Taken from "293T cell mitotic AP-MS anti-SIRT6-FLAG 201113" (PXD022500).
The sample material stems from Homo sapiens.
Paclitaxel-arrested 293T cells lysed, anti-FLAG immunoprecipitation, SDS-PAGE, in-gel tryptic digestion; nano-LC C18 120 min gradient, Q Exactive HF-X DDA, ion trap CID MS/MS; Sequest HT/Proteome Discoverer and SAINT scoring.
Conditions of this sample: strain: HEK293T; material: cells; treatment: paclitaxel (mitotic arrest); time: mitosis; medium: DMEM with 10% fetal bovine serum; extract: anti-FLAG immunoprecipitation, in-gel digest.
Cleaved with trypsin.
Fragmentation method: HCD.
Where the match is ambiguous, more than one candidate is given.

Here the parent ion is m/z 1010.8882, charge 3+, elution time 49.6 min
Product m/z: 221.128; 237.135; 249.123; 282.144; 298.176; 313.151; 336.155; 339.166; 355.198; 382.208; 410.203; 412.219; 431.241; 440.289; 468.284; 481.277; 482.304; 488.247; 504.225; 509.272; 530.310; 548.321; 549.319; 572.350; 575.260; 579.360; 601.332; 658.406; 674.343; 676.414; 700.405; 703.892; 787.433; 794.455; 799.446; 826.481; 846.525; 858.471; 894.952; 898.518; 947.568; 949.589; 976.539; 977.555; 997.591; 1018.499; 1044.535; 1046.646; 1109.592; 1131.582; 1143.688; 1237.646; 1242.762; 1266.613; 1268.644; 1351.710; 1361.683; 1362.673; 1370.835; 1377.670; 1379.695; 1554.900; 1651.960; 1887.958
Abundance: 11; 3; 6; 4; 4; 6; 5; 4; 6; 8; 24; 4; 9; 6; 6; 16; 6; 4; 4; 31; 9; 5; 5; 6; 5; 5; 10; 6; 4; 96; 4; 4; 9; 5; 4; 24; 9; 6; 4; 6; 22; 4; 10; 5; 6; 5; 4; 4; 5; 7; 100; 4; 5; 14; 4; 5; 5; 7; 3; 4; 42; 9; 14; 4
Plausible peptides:
1) TFSWASVTSK[Carbamidomethyl]NLPPSGAVPVTGIPPHVVK: 65%
2) none of these: 35%
Observed mass: 3029.643 Da
Explained peaks:
m/z 221.128: a2
m/z 237.135: int. HV
m/z 249.123: b2
m/z 282.144: int. PPS
m/z 298.176: int. PVT
m/z 313.151: int. PSGA
m/z 336.155: b3
m/z 339.166: int. PPSG
m/z 355.198: int. PVTG
m/z 410.203: int. PPSGA
m/z 412.219: int. PSGAV
m/z 431.241: int. PPHV
m/z 468.284: int. PVTGI
m/z 482.304: y4
m/z 488.247: int. TSK[Carbamidomethyl]N
m/z 504.225: b4-H2O
m/z 509.272: int. PPSGAV
m/z 530.310: int. PPHVV
m/z 572.350: y11²⁺
m/z 575.260: b5-H2O
m/z 579.360: y5
m/z 676.414: y6
m/z 826.481: y17²⁺
m/z 846.525: y8
m/z 894.952: b17²⁺
m/z 947.568: y9
m/z 1046.646: y10
m/z 1143.688: y11
m/z 1242.762: y12
m/z 1266.613: b11
m/z 1351.710: a12
m/z 1361.683: b12-H2O
m/z 1362.673: b12-NH3
m/z 1379.695: b12
m/z 1554.900: y16
m/z 1651.960: y17
m/z 1887.958: b18